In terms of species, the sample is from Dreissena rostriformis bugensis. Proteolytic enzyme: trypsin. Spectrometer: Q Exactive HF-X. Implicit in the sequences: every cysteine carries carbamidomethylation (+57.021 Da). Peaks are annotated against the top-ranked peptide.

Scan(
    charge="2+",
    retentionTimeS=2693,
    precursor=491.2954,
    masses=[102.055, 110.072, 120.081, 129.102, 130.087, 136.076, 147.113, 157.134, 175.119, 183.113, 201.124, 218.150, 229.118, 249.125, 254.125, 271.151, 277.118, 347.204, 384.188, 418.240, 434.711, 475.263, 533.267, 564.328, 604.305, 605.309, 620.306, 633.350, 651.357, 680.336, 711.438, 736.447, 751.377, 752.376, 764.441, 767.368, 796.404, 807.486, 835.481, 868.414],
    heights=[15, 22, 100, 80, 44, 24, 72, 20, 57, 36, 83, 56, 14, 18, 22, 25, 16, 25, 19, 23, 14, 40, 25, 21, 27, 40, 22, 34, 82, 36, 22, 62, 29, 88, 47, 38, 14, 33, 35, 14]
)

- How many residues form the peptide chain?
  Residue count: 9.

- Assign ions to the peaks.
    129.102 y1-H2O
  130.087 y1-NH3
  147.113 y1
  201.124 y2-NH3
  218.150 y2
  254.125 b2-NH3
  271.151 b2
  418.240 b8++
  564.328 b5
  633.350 b6-H2O
  651.357 b6
  711.438 y7
  736.447 a7
  764.441 b7
  807.486 a8
  835.481 b8

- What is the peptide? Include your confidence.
  NRPPVSIAK
ID confidence: high

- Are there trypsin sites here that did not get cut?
  Count: 0.

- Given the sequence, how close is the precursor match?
  Using the theoretical m/z of 491.2956, one obtains an error of -0.5 ppm.

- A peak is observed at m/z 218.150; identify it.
  m/z 218.150 is labelled y2, which refers to the last 2 residues (AK), charge 1+.

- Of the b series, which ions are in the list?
  b2, b5, b6, b7 and b8.